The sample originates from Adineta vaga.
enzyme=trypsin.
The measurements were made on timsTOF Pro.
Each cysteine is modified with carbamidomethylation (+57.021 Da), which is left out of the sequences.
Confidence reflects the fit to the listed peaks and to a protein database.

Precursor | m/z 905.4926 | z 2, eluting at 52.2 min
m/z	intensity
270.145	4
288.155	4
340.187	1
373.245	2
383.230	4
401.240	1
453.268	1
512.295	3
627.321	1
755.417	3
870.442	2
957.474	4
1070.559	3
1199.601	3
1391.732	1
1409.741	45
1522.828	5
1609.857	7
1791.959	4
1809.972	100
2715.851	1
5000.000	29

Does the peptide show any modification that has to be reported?
Nope.

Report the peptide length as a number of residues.
16 residues.

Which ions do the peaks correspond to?
270.145 b3-H2O+, 288.155 b3+, 340.187 internal PIE, 373.245 a4+, 383.230 b4-H2O+, 401.240 b4+, 453.268 internal IPIE, 512.295 y4+, 627.321 y5+, 755.417 y6+, 870.442 y7+, 957.474 y8+, 1070.559 y9+, 1199.601 y10+, 1391.732 y12-H2O+, 1409.741 y12+, 1522.828 y13+, 1609.857 y14+, 1809.972 precursor+

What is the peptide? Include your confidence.
- SISIPIELSDKDSLHR (prob. 99%)

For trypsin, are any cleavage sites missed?
Yes, 1; the enzyme did not cut after K11.